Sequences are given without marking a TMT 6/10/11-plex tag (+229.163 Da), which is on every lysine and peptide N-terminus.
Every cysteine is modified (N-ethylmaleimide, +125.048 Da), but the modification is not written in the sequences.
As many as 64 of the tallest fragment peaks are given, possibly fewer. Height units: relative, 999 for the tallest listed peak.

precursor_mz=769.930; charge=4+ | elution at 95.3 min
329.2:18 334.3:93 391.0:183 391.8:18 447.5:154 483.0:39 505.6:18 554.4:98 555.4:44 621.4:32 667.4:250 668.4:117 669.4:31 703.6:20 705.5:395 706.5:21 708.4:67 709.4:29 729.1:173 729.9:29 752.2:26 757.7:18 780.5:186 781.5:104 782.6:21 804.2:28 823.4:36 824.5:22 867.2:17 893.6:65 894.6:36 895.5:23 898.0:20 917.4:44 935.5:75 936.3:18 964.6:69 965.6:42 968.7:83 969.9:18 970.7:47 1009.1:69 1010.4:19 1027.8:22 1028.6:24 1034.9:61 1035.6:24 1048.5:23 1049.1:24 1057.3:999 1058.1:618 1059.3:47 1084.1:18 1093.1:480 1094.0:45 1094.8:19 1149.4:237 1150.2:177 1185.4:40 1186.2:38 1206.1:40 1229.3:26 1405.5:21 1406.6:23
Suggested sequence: VPQLLIAPFKEEDEWDSPHIVR
Probability: 0.99
Molecular formula: C137[13C]8H224N32[15N]2O39
Calculated mass: 3075.6799 Da
Matched intensity: 58%
Cleavages seen: 9 of 21
Protein's organism: Mus musculus
Neutral mass: 3075.691 Da
Annotated peaks:
329.2,b1
334.3,b4++
391.0,b5++
447.5,b6++
554.4,b3
555.4,b3 isotope
621.4,y5
667.4,b4
668.4,b4 isotope
705.5,y15+++
708.4,y6
709.4,y6 isotope
729.1,y16+++
780.5,b5
781.5,b5 isotope
823.4,y7
824.5,y7 isotope
893.6,b6
894.6,b6 isotope
964.6,b7
965.6,b7 isotope
1057.3,y15++
1149.4,y17++

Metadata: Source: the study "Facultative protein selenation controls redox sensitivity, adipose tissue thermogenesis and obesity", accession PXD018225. Source organism: Mus musculus. Enzyme used for proteolysis: trypsin. The measurements used LTQ Orbitrap Velos as the mass spectrometer and CID for fragmentation. Low-resolution MS/MS; allow 0.5 m/z on fragment masses.